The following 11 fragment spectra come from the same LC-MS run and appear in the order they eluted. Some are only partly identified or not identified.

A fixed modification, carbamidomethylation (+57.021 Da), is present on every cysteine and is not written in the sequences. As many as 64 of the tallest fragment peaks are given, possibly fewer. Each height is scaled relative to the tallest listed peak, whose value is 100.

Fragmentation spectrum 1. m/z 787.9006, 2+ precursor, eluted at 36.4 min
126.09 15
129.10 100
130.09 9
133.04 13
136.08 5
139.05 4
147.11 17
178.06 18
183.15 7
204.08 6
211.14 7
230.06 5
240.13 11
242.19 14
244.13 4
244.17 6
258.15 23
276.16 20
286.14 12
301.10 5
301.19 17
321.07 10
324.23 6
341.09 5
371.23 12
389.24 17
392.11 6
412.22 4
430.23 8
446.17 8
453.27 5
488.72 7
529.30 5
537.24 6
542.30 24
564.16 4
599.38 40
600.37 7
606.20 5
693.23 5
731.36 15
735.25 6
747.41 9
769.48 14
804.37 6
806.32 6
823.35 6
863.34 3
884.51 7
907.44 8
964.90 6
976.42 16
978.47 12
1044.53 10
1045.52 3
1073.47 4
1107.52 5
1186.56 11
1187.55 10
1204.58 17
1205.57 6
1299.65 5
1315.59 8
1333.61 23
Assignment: LKECCDK[Acetyl]PLLEK
Probability correct: 99%
Error: +1.4 ppm; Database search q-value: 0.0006
Assignments:
129.10 y(1)-H2O
599.38 y(5)
1333.61 y(10)
258.15 y(2)-H2O
276.16 y(2)
389.24 y(3)
147.11 y(1)
1204.58 y(9)
976.42 b(7)
126.09 K(ac)-NH3 immonium
731.36 y(11)++
242.19 b(2)
769.48 y(6)
133.04 C(cam) immonium
371.23 b(3)
286.14 internal-DK[Acetyl]
1186.56 b(9)
321.07 internal-CC
1187.55 y(9)-NH3
130.09 y(1)-NH3
1315.59 y(10)-H2O
446.17 internal-CDK[Acetyl]
183.15 internal-PL-CO
211.14 internal-PL
488.72 b(7)++
884.51 y(7)
537.24 b(8)++
324.23 internal-PLL
806.32 b(6)
606.20 internal-CCDK[Acetyl]
1299.65 b(10)
453.27 internal-PLLE
1073.47 b(8)

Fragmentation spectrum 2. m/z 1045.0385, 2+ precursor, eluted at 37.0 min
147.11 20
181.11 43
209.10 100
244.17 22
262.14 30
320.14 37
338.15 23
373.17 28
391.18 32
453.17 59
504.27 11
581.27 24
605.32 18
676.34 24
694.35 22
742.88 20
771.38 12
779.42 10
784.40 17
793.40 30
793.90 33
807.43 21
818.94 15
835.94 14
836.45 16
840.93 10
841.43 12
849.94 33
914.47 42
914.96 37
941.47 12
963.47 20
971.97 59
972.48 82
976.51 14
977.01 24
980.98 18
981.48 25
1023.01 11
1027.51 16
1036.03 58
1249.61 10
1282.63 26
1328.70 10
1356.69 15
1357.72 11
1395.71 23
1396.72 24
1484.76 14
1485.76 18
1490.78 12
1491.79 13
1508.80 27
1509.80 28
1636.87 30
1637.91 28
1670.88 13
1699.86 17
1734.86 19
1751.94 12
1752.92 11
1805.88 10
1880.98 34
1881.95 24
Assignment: HAEDKLITREYQTIEDK
Probability correct: 99%
Error: +6.6 ppm; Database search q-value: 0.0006
Assignments:
209.10 b(2)
972.48 b(16)++ isotope
971.97 b(16)++
453.17 b(4)
1036.03 parent-H2O++
181.11 a(2)
914.47 b(15)++
320.14 b(3)-H2O
793.90 b(13)++ isotope
849.94 b(14)++
391.18 y(3)
793.40 b(13)++
262.14 y(2)
373.17 y(3)-H2O
1509.80 y(12) isotope
1508.80 y(12)
1282.63 y(10)
1396.72 y(11) isotope
977.01 y(16)++ isotope
676.34 b(6)-H2O
581.27 b(5)
338.15 b(3)
1395.71 y(11)
694.35 b(6)
807.43 b(7)
147.11 y(1)
963.47 b(16)-NH3++
742.88 b(12)++
605.32 y(5)
1485.76 b(12) isotope
784.40 b(13)-H2O++
818.94 y(13)++
1356.69 b(11)
1484.76 b(12)
976.51 y(16)++
1491.79 y(12)-H2O isotope
1490.78 y(12)-H2O
841.43 b(14)-NH3++
504.27 y(4)
840.93 b(14)-H2O++
1328.70 a(11)

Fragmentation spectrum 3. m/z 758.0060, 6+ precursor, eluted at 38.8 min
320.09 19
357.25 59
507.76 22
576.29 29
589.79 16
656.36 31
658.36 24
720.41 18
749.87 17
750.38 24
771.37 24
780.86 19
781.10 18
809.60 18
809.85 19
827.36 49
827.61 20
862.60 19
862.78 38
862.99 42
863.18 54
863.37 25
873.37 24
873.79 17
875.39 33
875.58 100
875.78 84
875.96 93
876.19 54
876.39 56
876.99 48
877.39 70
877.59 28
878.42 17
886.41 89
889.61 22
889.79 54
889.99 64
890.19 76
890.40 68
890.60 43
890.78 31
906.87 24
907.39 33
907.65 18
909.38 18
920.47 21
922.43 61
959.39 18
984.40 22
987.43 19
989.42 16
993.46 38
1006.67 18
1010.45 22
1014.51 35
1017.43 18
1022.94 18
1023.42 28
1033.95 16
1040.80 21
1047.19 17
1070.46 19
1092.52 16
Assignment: no confident match

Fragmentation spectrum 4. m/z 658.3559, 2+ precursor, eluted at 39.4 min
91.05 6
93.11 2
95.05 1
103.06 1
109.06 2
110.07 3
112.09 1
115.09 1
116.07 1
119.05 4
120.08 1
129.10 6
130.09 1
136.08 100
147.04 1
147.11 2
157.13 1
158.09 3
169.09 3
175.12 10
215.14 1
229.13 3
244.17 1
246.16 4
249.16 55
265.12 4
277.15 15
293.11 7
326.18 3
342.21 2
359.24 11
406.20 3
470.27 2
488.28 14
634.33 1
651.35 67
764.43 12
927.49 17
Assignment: not identified

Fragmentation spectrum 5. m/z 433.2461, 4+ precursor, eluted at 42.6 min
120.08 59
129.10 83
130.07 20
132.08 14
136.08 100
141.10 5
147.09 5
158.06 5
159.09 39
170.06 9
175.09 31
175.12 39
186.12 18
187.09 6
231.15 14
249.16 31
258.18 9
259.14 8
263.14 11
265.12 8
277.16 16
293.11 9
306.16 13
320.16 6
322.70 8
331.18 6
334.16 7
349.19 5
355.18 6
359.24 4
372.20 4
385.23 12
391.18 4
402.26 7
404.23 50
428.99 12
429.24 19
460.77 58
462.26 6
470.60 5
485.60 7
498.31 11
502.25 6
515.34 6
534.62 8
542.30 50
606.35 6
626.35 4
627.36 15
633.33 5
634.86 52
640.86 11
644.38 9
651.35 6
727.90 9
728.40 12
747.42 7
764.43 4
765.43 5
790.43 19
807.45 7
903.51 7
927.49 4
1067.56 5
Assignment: KFWGKYLYEIARR
Probability correct: 99%
Error: +5.1 ppm; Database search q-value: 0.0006
Assignments:
136.08 Y immonium
120.08 F immonium
460.77 y(7)++
634.86 y(10)++
404.23 y(6)++
542.30 y(8)++
159.09 W immonium
175.12 y(1)
249.16 internal-YL-CO
429.24 parent-NH3++++ isotope
790.43 y(6)-NH3
186.12 internal-GK
277.16 internal-YL
627.36 y(5)-NH3
306.16 internal-FW-CO
428.99 parent-NH3++++
728.40 y(11)++ isotope
385.23 y(3)-NH3
498.31 y(4)-NH3
293.11 internal-YE
644.38 y(5)
258.18 y(4)++
727.90 y(11)++
322.70 y(5)++
259.14 b(2)-NH3
265.12 internal-YE-CO
534.62 y(12)+++
807.45 y(6)
903.51 y(7)-NH3
485.60 y(11)+++
402.26 y(3)
334.16 internal-FW
606.35 y(9)++
502.25 b(4)-NH3
515.34 y(4)
462.26 b(7)++
349.19 internal-GKY
391.18 internal-FWG
626.35 y(10)-NH3++
372.20 internal-WGK

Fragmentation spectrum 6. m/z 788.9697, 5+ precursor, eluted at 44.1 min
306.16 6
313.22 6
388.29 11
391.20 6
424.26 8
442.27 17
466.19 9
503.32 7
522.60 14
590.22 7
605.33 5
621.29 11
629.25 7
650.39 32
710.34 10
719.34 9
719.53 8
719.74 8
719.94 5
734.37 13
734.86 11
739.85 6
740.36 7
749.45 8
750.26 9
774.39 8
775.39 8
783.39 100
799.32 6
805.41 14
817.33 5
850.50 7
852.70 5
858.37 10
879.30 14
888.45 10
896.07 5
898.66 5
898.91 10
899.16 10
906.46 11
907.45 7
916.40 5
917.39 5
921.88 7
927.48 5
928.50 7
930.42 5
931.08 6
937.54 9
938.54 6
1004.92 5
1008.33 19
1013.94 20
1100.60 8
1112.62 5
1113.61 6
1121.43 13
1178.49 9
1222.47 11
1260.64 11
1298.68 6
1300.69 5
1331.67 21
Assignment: none found

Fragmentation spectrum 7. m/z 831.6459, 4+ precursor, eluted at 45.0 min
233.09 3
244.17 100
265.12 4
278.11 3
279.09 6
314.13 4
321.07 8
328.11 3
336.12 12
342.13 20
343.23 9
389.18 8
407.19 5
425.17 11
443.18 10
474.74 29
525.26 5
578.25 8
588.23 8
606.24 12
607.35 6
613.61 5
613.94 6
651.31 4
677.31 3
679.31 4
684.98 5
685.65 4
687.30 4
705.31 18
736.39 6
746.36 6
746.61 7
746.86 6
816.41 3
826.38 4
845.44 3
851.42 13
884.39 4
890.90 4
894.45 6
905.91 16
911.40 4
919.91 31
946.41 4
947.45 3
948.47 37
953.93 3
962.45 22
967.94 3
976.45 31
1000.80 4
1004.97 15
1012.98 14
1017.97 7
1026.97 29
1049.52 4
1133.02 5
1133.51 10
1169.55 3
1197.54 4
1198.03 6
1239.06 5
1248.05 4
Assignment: none found

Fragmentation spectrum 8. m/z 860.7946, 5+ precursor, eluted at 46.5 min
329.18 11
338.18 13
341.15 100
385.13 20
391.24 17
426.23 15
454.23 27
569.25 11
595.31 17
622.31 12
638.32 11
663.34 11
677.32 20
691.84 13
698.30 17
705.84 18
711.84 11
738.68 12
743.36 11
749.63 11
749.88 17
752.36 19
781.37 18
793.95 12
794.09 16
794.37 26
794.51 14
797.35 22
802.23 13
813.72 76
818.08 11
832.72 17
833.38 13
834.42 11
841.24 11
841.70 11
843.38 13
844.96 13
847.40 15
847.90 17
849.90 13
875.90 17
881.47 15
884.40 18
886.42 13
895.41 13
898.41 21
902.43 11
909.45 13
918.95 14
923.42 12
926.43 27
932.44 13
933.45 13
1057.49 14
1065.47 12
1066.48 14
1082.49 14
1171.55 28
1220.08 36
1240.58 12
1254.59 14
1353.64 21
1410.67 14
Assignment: unidentified

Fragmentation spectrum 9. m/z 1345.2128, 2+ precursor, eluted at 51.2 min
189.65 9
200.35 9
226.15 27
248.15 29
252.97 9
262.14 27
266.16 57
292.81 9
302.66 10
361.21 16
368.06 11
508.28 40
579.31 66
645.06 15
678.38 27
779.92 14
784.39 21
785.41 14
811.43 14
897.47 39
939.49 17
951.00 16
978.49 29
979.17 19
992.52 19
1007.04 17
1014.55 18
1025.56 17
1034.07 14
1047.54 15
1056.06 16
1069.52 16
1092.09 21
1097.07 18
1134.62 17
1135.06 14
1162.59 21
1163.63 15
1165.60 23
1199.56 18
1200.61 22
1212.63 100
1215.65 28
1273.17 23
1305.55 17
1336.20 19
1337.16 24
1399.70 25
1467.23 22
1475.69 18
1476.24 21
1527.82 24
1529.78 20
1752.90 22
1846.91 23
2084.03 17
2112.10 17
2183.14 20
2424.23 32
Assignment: HKPKATEEQLKTVMENFVAFVDK
Probability correct: 99%
Error: +6.1 ppm; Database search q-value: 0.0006
Assignments:
1212.63 y(21)++
579.31 y(5)
266.16 b(2)
508.28 y(4)
2424.23 y(21)
248.15 b(2)-H2O
226.15 internal-KP
678.38 y(6)
262.14 y(2)
1399.70 y(12)
1527.82 y(13)
1336.20 parent-H2O++
1199.56 y(10)
939.49 y(8)
1056.06 b(18)++
361.21 y(3)
1047.54 b(18)-NH3++
811.43 b(14)++

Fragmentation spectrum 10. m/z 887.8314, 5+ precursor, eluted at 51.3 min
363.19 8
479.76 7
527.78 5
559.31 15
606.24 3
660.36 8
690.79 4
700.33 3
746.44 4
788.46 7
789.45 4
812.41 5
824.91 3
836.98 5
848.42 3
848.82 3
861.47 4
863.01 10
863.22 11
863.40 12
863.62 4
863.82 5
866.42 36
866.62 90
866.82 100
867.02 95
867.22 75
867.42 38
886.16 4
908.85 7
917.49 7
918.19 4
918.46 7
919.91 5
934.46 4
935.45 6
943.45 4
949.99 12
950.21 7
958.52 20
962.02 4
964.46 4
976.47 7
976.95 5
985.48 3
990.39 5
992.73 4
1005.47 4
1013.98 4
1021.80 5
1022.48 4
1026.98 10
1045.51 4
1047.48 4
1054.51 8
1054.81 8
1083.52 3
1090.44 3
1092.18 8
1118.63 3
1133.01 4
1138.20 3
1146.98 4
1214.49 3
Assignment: CCTK[Acetyl]PESERMPCTEDYLSLILNRLCVLHEKTPVSEK
Probability correct: 60%
Assignments:
559.31 y(5)
363.19 y(3)
660.36 y(6)
917.49 y(8)
788.46 y(7)
527.78 y(9)++
962.02 y(16)++
1118.63 y(19)++

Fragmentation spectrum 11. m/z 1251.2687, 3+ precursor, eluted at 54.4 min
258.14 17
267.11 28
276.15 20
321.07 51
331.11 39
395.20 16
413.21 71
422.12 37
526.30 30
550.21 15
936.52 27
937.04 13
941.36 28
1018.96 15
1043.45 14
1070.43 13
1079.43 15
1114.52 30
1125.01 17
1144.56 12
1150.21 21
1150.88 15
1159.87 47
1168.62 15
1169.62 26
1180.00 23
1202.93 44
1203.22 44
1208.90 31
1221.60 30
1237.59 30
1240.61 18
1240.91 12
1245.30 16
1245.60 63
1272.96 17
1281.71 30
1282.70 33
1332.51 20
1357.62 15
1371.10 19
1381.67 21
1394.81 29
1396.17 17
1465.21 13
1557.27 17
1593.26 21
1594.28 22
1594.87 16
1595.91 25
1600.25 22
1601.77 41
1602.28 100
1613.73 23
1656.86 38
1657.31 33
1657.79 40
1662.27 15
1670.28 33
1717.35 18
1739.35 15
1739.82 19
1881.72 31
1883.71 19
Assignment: CCTKPESERMPCTEDYLSLILNRLCVLHEK
Probability correct: 90%
Error: +4.9 ppm; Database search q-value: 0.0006
Assignments:
1602.28 y(26)++ isotope
413.21 y(3)
1245.60 parent-NH3+++
321.07 b(2)
1601.77 y(26)++
422.12 b(3)
1657.31 y(27)-NH3++
1670.28 b(27)++
1881.72 b(15)
1281.71 y(10)
526.30 y(4)
1394.81 y(11)
941.36 b(15)++
1613.73 b(26)++
1593.26 y(26)-NH3++
276.15 y(2)
258.14 y(2)-H2O
395.20 y(3)-H2O
550.21 b(4)
1079.43 b(17)++
1168.62 y(9)
1070.43 b(17)-H2O++

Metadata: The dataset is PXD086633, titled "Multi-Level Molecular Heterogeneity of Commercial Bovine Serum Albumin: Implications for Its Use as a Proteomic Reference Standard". Sample species: Bos taurus. Experimental condition: material: commercial serum albumin preparation; commercial source: Sigma-Aldrich; extract: reduced, carbamidomethylated, trypsin digest. The digestion used trypsin. Instrument: Q Exactive (fragmentation by HCD).